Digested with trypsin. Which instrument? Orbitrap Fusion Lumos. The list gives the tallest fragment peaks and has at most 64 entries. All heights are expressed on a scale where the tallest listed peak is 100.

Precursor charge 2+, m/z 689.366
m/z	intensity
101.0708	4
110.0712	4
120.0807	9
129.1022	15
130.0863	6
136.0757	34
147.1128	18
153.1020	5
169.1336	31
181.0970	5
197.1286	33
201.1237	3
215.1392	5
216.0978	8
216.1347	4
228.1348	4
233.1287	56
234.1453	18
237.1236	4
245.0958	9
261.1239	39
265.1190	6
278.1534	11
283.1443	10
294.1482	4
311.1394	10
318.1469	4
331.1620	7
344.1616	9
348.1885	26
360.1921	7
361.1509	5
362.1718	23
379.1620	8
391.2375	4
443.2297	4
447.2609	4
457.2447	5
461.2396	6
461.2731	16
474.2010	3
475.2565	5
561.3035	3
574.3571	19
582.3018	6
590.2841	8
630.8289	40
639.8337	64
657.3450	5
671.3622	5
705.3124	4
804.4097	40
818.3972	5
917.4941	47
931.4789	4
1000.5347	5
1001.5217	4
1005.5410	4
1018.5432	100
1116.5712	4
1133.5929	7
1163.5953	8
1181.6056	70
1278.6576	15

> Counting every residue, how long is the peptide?
Its length is 12 residues.

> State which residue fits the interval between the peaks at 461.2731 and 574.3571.
Observed 113.0840, residue mass 113.0841, matched to leucine or isoleucine (L/I).

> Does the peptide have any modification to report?
Yes, it has deamidation on N7.

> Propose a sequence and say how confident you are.
VPYTLDN(deam)LLNSK - 0.98

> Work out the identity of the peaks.
y9 = 1018.54, y10 = 1181.61, y11^2 = 639.83, int(PY-28) = 233.13, y8 = 917.49, y7 = 804.41, y11-18^2 = 630.83, int(PY) = 261.12, Y immonium = 136.08, b2 = 197.13, a2 = 169.13, y3 = 348.19, int(PYT) = 362.17, y5 = 574.36, y1 = 147.11, y2 = 234.15, y4 = 461.27, y11 = 1278.66, y1-18 = 129.10, int(PYT-18) = 344.16, y10-18 = 1163.60, int(PYTLD) = 590.28, b3 = 360.19, y3-17 = 331.16, b4 = 461.24, int(YT) = 265.12, y10-18^2 = 582.30, y1-17 = 130.09, y9-18 = 1000.53, int(TL) = 215.14, int(PYTL) = 475.26, b4-18 = 443.23, int(LN) = 228.13, y9-17 = 1001.52, int(YT-28) = 237.12, y2-18 = 216.13, int(PYTLDN(deam)) = 705.31

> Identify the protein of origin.
Peptidase M16 (CUC04_10990, A0A2G9IDH9), residues 777 to 788 (not unique: other genes encoding it, 13).

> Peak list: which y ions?
y1, y2, y3, y4, y5, y7, y8, y9, y10 and y11.

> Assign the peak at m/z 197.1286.
Identity of m/z 197.1286: b2 - the first 2 residues (VP), charge 1+.

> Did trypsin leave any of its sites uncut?
Count: 0.